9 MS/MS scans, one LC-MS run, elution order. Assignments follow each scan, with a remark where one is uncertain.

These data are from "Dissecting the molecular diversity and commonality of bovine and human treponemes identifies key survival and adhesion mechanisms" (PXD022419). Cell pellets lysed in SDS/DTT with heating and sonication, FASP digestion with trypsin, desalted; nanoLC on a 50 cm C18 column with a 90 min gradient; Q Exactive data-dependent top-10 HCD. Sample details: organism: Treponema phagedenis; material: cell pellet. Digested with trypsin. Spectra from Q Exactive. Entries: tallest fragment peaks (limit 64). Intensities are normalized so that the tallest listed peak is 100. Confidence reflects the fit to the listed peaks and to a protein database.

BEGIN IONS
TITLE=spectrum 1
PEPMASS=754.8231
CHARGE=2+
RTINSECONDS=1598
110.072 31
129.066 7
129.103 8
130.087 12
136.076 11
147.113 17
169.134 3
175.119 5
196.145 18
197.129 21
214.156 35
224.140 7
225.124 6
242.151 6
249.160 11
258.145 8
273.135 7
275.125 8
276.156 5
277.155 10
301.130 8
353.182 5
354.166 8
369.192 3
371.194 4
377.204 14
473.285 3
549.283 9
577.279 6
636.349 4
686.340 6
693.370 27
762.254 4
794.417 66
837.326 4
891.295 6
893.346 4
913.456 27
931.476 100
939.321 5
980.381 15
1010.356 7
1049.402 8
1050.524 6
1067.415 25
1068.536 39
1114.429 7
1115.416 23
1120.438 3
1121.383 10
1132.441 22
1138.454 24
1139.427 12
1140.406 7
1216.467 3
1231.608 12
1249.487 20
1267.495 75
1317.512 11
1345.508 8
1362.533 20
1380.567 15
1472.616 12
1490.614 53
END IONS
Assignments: 147.113 (y1 +K); 276.156 (y2 +E); 377.204 (y3 +T); 893.346 (y7); 980.381 (y8 +S); 1067.415 (y9 +S); 1138.454 (y10 +A); 1267.495 (y11 +E); 1380.567 (y12 +I); 242.151 (b2 +QI); 371.194 (b3 +E); 1132.441 (b10); 1362.533 (b12 +TE); 129.103 (y1-H2O); 130.087 (y1-NH3); 258.145 (y2-H2O); 1049.402 (y9-H2O); 1120.438 (y10-H2O); 1249.487 (y11-H2O); 224.140 (b2-H2O); 225.124 (b2-NH3); 353.182 (b3-H2O); 354.166 (b3-NH3); 837.326 (b8-NH3); 1114.429 (b10-H2O); 1115.416 (b10-NH3); 1216.467 (b11-NH3); 1345.508 (b12-NH3); 214.156 (a2); 136.076 (imm(Y))
Match: QIEASSSEYDTEK + a sodium ion in place of a proton (+21.982 Da) (site open) [0.90]

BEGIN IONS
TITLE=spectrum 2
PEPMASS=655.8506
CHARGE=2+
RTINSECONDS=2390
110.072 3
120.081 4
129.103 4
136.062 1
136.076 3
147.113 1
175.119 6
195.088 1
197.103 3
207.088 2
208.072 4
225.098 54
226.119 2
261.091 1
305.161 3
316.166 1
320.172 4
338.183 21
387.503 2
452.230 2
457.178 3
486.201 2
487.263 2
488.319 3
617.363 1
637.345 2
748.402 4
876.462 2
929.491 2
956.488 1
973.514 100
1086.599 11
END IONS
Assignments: 175.119 (y1 +R); 488.319 (y4 +VTL); 617.363 (y5 +E); 748.402 (y6 +M); 876.462 (y7 +Q); 973.514 (y8 +P); 487.263 (y8++); 1086.599 (y9 +I); 225.098 (b2 +SH); 338.183 (b3 +I); 956.488 (y8-NH3); 207.088 (b2-H2O); 320.172 (b3-H2O); 197.103 (a2); 226.119 (internal PQ); 261.091 (internal ME); 486.201 (internal PQME); 110.072 (imm(H))
Match: SHIPQMEVTLR [0.99]
Backbone bonds with an ion: 7 of 10

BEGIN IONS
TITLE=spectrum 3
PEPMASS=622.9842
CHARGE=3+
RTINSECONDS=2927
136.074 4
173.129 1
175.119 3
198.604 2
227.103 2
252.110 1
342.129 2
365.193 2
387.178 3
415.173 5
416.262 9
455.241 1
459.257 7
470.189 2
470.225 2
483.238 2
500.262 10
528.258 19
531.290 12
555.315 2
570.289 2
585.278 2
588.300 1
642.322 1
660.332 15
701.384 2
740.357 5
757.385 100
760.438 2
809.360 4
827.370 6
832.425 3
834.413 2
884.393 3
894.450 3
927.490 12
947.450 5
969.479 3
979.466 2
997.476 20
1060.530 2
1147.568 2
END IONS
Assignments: 175.119 (y1 +R); 416.262 (y3 +QL); 531.290 (y4 +D); 660.332 (y5 +E); 757.385 (y6 +P); 927.490 (y8 +GI); 415.173 (b4); 528.258 (b5 +L); 827.370 (b8 +PN(+0.98)S); 997.476 (b10 +IG); 642.322 (y5-H2O); 740.357 (y6-NH3); 455.241 (y8-H2O++); 809.360 (b8-H2O); 979.466 (b10-H2O); 387.178 (a4); 500.262 (a5); 969.479 (a10); 227.103 (internal PE); 252.110 (internal GGH); 342.129 (internal PED); 365.193 (internal GGHL); 470.189 (internal PEDQ); 470.225 (internal PN(+0.98)SIG); 136.074 (imm(Y))
Match: YGGHLPN(+0.98)SIGIPEDQLR [0.95]
Backbone bonds with an ion: 10 of 16

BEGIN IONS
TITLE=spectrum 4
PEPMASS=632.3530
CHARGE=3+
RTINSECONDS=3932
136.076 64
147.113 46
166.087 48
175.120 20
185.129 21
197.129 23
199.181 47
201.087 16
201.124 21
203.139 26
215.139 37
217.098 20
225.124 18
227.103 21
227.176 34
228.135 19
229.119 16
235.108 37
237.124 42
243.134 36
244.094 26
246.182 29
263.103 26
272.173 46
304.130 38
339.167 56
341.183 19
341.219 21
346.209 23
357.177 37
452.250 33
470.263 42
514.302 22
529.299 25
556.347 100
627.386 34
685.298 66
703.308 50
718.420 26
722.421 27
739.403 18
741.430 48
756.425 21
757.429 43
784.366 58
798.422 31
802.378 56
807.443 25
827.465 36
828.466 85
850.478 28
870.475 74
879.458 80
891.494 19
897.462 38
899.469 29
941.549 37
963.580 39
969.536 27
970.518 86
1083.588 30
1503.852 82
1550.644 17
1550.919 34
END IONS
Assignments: 147.113 (y1 +K); 346.209 (y3 +AQ); 556.347 (y5 +PL); 741.430 (y7 +GQ); 870.475 (y8 +E); 969.536 (y9 +V); 243.134 (b2 +EL); 357.177 (b3 +N); 470.263 (b4 +L); 225.124 (b2-H2O); 339.167 (b3-H2O); 452.250 (b4-H2O); 807.443 (b7-H2O); 215.139 (a2); 341.219 (internal LNL)
Match: ELNLIQNVVEGQPLAQK selected as M+2 [0.90] / ELNLIQN(+0.98)VVEGQPLAQK selected as M+1 [0.05]
Backbone bonds with an ion: 9 of 16

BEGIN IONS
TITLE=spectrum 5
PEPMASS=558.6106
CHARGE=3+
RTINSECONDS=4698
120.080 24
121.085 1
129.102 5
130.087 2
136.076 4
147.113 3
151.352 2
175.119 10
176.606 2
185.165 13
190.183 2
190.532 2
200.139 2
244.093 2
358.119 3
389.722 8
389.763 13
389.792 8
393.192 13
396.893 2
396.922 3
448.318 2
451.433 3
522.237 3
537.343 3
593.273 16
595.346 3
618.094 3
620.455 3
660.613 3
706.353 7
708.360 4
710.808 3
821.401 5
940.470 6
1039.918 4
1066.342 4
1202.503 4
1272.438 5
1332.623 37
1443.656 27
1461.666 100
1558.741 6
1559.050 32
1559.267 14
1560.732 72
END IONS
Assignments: 175.119 (y1 +R); 393.192 (y3 +MS); 522.237 (y4 +E); 593.273 (y5 +A); 706.353 (y6 +L); 1332.623 (y11); 1461.666 (y12 +E); 1560.732 (y13 +V); 821.401 (b7); 1443.656 (y12-H2O); 185.165 (a2); 244.093 (internal EN); 120.080 (imm(F)); 121.085 (imm(F) isotope)
Match: IVENIETFLAEMSR with a sodium ion in place of a proton (+21.982 Da); the site is not settled [0.90]

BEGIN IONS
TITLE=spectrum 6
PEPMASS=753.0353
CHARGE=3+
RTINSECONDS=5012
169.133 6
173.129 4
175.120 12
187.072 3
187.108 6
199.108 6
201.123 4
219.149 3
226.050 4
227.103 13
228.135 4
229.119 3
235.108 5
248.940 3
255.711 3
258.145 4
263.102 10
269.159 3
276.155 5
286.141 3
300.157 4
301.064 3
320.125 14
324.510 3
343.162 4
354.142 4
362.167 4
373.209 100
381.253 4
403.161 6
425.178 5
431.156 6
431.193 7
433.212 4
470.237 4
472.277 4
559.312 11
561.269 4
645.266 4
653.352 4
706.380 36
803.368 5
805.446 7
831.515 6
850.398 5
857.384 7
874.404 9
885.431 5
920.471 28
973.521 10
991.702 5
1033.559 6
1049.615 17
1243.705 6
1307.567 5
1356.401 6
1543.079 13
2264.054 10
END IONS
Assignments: 276.155 (y2 +EK); 373.209 (y3 +P); 187.108 (y3++); 472.277 (y4 +V); 559.312 (y5 +S); 706.380 (y6 +F); 805.446 (y7 +V); 920.471 (y8 +D); 1033.559 (y9 +I); 320.125 (b3 +N(+0.98)GF); 433.212 (b4 +L); 561.269 (b5 +Q); 803.368 (b7 +QN); 874.404 (b8 +A); 258.145 (y2-H2O); 857.384 (b8-NH3); 173.129 (internal SI-CO); 199.108 (internal PE-CO); 201.123 (internal SI); 227.103 (internal PE); 229.119 (internal ID); 235.108 (internal FS); 263.102 (internal FD)
Match: N(+0.98)GFLQQNAFDSIDVFSVPEK selected as M+1 [0.90]
Backbone bonds with an ion: 13 of 19

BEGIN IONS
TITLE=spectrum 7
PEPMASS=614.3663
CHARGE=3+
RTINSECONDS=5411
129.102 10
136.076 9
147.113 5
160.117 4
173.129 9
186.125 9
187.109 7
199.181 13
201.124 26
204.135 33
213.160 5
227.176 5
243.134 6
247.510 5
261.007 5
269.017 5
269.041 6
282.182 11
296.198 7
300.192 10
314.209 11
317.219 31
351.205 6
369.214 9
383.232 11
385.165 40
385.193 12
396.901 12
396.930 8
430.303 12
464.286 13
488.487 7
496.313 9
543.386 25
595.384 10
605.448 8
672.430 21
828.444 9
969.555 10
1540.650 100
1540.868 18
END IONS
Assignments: 147.113 (y1 +K); 204.135 (y2 +G); 317.219 (y3 +L); 430.303 (y4 +L); 543.386 (y5 +L); 672.430 (y6 +E); 187.109 (b2 +VS); 300.192 (b3 +L); 129.102 (y1-H2O); 186.125 (y2-H2O); 282.182 (b3-H2O); 595.384 (b6-H2O); 296.198 (internal SLL-H2O); 314.209 (internal SLL)
Match: VSLLSLIEANQELLLGK selected as M+1 [0.98]
Backbone bonds with an ion: 8 of 16

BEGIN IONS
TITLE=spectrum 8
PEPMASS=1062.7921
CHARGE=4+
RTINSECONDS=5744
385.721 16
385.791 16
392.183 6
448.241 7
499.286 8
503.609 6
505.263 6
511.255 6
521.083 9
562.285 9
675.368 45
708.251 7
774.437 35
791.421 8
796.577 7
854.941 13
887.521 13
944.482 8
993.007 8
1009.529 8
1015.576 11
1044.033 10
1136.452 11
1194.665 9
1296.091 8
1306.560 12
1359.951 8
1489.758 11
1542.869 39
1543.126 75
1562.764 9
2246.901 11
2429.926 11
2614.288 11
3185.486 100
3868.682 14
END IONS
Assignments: 448.241 (y4); 562.285 (y5 +N); 675.368 (y6 +L); 774.437 (y7 +V); 887.521 (y8 +L); 1015.576 (y9 +Q); 1489.758 (y13); 854.941 (b15++); 993.007 (b17++ +LY); 499.286 (y9-H2O++)
Match: KEDLPIRPTDTIAEELYTLTENNTN(+0.98)DMLQLVLNSDVK selected as M+1 [0.60] / KEDLPIRPTDTIAEELYTLTENNTNDMLQLVLNSDVK selected as M+2 [0.10] / KEDLPIRPTDTIAEELYTLTEN(+0.98)NTNDMLQLVLNSDVK selected as M+1 [0.05] / KEDLPIRPTDTIAEELYTLTENN(+0.98)TNDMLQLVLNSDVK selected as M+1 [0.05]

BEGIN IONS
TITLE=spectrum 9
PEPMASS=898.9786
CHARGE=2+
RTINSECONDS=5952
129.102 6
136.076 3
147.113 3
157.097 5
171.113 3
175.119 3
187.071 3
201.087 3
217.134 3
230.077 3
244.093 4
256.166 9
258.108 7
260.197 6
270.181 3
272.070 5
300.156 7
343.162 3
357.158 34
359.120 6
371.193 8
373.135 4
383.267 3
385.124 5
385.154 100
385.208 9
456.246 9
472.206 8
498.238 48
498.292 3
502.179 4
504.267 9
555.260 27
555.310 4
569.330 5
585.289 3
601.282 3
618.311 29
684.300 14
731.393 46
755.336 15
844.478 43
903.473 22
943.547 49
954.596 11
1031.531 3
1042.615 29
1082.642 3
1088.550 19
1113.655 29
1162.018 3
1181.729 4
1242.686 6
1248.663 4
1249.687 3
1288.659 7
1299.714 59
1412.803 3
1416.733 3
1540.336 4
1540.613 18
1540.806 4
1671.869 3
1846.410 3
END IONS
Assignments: 147.113 (y1 +K); 260.197 (y2 +L); 504.267 (y4 +DE); 618.311 (y5 +N); 731.393 (y6 +L); 844.478 (y7 +I); 943.547 (y8 +V); 1042.615 (y9 +V); 1113.655 (y10 +A); 1242.686 (y11 +E); 1299.714 (y12 +G); 1412.803 (y13 +L); 272.070 (b3 +C(+39.99)GA); 385.154 (b4 +L); 498.238 (b5 +L); 555.260 (b6 +G); 684.300 (b7 +E); 755.336 (b8 +A); 129.102 (y1-H2O); 601.282 (y5-NH3); 357.158 (a4); 171.113 (internal LG); 187.071 (internal GE); 201.087 (internal EA); 230.077 (internal ND); 258.108 (internal GEA); 270.181 (internal AVV); 300.156 (internal LGE); 343.162 (internal LND); 359.120 (internal NDE); 371.193 (internal LGEA); 383.267 (internal AVVI); 456.246 (internal ILND); 472.206 (internal LNDE)
Match: C(+39.99)GALLGEAVVILNDELK [0.70] / anything else [0.30]